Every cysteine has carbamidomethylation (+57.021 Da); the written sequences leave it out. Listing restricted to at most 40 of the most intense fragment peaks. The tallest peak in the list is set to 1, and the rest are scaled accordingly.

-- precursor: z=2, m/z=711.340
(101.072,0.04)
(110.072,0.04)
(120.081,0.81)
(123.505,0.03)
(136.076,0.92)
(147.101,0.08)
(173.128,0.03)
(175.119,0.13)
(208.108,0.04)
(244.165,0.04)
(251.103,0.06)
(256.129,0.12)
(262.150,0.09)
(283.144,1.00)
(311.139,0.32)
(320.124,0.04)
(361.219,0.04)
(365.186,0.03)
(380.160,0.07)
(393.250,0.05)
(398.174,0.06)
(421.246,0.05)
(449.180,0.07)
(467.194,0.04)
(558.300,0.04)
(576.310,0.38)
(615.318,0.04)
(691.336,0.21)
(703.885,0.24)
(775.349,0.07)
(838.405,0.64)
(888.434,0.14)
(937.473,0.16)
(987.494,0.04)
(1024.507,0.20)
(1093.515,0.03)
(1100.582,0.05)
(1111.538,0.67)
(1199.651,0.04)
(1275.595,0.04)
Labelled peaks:
175.12	y1
262.15	y2
361.22	y3
576.31	y5
691.34	y6
838.41	y7
937.47	y8
1024.51	y9
1111.54	y10
311.14	b2
398.17	b3
558.30	y5-18
380.16	b3-18
467.19	b4-18
283.14	a2
251.10	internal YS
101.07	immonium Q
120.08	immonium F
136.08	immonium Y
Peptide: FYSSVFDSQVSR
Match confidence: almost certain
Next best: none in contention
PTMs: none
Calculated monoisotopic mass: 1420.6623 Da
Explained intensity: 82%
Backbone bonds with an ion: 9 of 11
Organism: Chlamydomonas reinhardtii

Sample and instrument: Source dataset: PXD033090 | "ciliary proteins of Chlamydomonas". The sample is from Chlamydomonas reinhardtii. Conditions of this sample: strain: 21gr (CC-1690, mt+); genotype: wild type; material: cilia. The proteins underwent trypsin digestion. Fragment spectra were generated by HCD and measured on Q Exactive HF.